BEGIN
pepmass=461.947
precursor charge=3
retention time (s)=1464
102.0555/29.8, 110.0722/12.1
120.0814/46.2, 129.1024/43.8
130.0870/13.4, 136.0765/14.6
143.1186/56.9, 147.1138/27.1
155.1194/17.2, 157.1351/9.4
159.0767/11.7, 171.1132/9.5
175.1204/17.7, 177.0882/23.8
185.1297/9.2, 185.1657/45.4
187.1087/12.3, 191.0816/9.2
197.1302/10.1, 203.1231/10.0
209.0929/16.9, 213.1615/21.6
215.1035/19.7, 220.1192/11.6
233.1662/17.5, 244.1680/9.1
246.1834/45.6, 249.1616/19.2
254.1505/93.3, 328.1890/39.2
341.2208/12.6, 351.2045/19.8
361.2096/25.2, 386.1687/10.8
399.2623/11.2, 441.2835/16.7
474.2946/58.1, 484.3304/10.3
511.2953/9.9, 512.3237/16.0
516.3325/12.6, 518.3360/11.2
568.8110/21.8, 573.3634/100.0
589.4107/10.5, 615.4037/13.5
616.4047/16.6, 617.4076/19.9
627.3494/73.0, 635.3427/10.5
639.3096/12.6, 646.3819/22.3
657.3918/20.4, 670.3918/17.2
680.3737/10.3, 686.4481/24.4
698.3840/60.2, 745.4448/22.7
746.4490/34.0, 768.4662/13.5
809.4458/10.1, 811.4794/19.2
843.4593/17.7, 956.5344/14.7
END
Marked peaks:
- y1 +K, 147.1138
- y2 +V, 246.1834
- y3 +D, 361.2096
- y4 +L, 474.2946
- y5 +V, 573.3634
- y6 +I, 686.4481
- b5, 441.2835
- b6 +A, 512.3237
- b7 +D, 627.3494
- b8 +A, 698.3840
- b9 +I, 811.4794
- y1-H2O, 129.1024
- y1-NH3, 130.0870
- b8-H2O, 680.3737
- a6, 484.3304
- a8, 670.3918
- int VLD, 328.1890
Call: KIAAGADAIVLDVK
Match probability: 99%
Modifications: none
Calculated monoisotopic mass: 1382.8133 Da
Explained intensity: 40%
Protein: Pyrimidine-nucleoside phosphorylase (SAMN02745219_02242, A0A1M6I886)
Precursor neutral mass: 1382.819 Da
Order taken from the database: K1-G5

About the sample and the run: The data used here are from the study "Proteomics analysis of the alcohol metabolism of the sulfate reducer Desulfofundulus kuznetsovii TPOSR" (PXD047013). Taxon: Desulfofundulus sp. TPOSR. Enzyme used for proteolysis: trypsin. Acquisition details: instrument Orbitrap Exploris 480, fragmentation HCD.